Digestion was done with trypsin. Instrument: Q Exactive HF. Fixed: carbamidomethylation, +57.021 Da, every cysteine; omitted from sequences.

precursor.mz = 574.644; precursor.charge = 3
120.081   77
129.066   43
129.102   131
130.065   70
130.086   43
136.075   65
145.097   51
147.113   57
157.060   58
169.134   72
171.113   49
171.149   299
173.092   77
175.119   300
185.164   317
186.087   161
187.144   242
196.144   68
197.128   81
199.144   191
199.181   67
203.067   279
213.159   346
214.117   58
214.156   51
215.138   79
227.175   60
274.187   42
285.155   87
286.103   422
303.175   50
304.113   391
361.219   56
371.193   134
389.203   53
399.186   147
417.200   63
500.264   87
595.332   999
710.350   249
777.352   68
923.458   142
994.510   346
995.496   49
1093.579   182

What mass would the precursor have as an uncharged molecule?
The neutral mass is 1720.910 Da, from (m/z − 1.00728) × 3.

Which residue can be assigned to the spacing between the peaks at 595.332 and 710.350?
The separation is 115.018, consistent with aspartate (D) at residue mass 115.027.

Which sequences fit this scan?
SDTIIVVANVDPHSVR - 0.99

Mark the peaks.
y_1+: 175.119
y_2+: 274.187
y_3+: 361.219
y_5+: 595.332
y_6+: 710.350
y_8+: 923.458
y_9+: 994.510
y_10+: 1093.579
b_2+: 203.067
b_3+: 304.113
b_4+: 417.200
b_3-H2O+: 286.103
b_4-H2O+: 399.186
a_4+: 389.203
internal VA: 171.113
internal VV-CO: 171.149
internal IV-CO: 185.164
internal AN: 186.087
internal TI-CO: 187.144
internal TI-H2O: 197.128
internal VV: 199.144
internal II-CO: 199.181
internal IV: 213.159
internal NV: 214.117
internal TI: 215.138
internal II: 227.175
internal VAN: 285.155

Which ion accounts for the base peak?
m/z 595.332 is identified as y_5+, representing the last 5 residues (PHSVR), charge 1+.

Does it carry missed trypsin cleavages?
There are none.

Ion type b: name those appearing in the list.
b2, b3 and b4.